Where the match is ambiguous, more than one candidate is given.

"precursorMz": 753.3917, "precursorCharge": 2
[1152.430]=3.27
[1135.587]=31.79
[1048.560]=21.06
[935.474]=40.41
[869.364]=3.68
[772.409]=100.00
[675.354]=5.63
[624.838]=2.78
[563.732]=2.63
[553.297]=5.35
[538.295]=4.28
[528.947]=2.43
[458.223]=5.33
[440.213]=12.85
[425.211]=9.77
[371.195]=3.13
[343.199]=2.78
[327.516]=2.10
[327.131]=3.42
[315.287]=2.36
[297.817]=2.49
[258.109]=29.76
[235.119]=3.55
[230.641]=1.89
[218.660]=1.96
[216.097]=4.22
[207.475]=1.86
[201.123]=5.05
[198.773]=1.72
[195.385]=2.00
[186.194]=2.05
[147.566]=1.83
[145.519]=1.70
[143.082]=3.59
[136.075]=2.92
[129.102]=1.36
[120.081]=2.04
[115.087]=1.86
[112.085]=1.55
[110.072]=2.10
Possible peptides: {"AADLSLYPHLYSR": "99%"}
Molecular formula: C69H104N18O20
Monoisotopic mass: 1504.7674 Da
Mass error: +0.9 ppm
Matched intensity: 87%
Bonds covered: 9 of 12
Source protein: Regulator of nonsense transcripts 3A (UPF3A, Q9H1J1)
Precursor neutral mass: 1504.769 Da
Order not shown by the fragments: Y11-R13
Assigned peaks: 425.211 y3, 538.295 y4, 675.354 y5, 772.409 y6, 935.474 y7, 1048.560 y8, 1135.587 y9, 624.838 y10²⁺, 143.082 b2, 258.109 b3, 371.195 b4, 458.223 b5, 440.213 b5-H2O, 553.297 b6-H2O, 115.087 a2, 343.199 a4, 201.123 int(LS), 235.119 int(PH), 110.072 imm(H), 112.085 imm(R-NH3), 136.075 imm(Y)

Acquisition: The sample derives from Homo sapiens. Fragmented by HCD.